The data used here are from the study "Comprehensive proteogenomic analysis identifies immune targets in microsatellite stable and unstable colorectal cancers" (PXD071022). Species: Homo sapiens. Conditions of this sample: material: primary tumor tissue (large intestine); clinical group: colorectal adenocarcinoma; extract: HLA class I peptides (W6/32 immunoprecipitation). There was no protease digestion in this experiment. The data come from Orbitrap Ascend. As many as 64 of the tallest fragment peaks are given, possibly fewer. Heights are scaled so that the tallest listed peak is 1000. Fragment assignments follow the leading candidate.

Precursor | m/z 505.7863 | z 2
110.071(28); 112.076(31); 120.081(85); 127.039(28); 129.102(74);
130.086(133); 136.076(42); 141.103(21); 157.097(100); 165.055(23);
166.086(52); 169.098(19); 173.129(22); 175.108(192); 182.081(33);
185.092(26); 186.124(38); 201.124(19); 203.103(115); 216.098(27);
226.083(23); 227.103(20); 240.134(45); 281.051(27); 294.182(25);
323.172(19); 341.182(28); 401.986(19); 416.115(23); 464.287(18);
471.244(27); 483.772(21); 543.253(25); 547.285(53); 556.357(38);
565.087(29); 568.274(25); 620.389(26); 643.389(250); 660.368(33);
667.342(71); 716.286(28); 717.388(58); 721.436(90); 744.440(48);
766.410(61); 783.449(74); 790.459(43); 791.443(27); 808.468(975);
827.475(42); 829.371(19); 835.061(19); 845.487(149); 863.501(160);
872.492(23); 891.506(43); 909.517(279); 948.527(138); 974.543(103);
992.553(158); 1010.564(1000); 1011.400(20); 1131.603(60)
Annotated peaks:
166.086 → y1 +F
294.182 → y2 +K
464.287 → y4 +IG
620.389 → y5 +R
721.436 → y6 +T
808.468 → y7 +S
909.517 → y8 +T
203.103 → b2 +TT
547.285 → b5 +STR
660.368 → b6 +I
717.388 → b7 +G
845.487 → b8 +K
790.459 → y7-H2O
791.443 → y7-NH3
891.506 → y8-H2O
185.092 → b2-H2O
827.475 → b8-H2O
175.108 → a2
1010.564 → parent
186.124 → int GK
120.081 → immonium F
First choice: TTSTRIGKF
Certainty: secure
Chemical formula: C44H75N13O14; Theoretical neutral mass: 1009.5556 Da; Source protein: Eukaryotic translation initiation factor 3 subunit I (EIF3I, Q13347)